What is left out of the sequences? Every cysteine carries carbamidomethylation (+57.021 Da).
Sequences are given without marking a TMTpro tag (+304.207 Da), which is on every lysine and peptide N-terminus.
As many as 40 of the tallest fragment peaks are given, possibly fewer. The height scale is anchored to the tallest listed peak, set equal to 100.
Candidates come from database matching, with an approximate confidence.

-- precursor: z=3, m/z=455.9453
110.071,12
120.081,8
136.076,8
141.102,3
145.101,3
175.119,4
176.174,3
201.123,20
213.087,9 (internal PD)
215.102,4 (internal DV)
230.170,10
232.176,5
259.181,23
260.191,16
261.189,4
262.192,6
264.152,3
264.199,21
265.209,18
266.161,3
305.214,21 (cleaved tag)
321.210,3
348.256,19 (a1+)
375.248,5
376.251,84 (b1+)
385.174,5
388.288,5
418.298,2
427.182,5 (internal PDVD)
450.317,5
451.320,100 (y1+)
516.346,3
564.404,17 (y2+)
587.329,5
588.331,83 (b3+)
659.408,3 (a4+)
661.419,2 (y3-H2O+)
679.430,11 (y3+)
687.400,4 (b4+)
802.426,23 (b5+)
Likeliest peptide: APDVDIK (confidence 95%)
Chemical formula: C49[13C]14H106N10[15N]4O18; Precursor mass error: -1.5 ppm; Matched intensity: 66%; Backbone bonds with an ion: 5 of 6; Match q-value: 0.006; Species: Homo sapiens; Residues whose order the peaks leave open: P2-D3

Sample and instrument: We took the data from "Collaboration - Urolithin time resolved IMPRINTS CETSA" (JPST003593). Taxonomy: Homo sapiens. Sample details: strain: HEK293; material: cells; fraction: 8. enzyme=trypsin. Data were collected with HCD fragmentation on Q Exactive.